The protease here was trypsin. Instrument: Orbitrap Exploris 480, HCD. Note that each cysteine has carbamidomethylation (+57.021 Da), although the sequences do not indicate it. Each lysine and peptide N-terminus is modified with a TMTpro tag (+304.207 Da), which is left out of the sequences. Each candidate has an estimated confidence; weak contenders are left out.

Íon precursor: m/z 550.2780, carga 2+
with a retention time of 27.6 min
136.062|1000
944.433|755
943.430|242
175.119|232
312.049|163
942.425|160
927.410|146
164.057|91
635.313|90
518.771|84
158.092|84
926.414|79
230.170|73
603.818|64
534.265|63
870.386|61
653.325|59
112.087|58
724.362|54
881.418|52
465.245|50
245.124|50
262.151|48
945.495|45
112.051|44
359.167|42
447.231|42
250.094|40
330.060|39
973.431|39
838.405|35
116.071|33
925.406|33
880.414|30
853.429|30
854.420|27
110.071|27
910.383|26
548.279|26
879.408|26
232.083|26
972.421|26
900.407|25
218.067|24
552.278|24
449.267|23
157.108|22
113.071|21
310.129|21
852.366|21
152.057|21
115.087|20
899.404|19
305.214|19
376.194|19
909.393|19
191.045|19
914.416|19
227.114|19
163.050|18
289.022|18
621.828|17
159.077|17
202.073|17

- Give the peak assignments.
  - 175.119: y1 +R
- 262.151: y2 +S
- 376.194: y3 +N
- 447.231: y4 +A
- 548.279: y5 +T
- 635.313: y6 +S
- 465.245: b1 +C
- 552.278: b2 +S
- 653.325: b3 +T
- 724.362: b4 +A
- 838.405: b5 +N
- 157.108: y1-H2O
- 158.092: y1-NH3
- 245.124: y2-NH3
- 359.167: y3-NH3
- 534.265: b2-H2O
- 112.087: Imm-R-NH3
- 305.214: cleaved tag

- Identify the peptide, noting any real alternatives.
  {"CSTANSR": "99%"}

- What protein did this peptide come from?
  Ubiquitin carboxyl-terminal hydrolase 24 (USP24, Q9UPU5), residues 1628 to 1634.

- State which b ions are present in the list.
  b1, b2, b3, b4 and b5.

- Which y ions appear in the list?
  y1, y2, y3, y4, y5 and y6.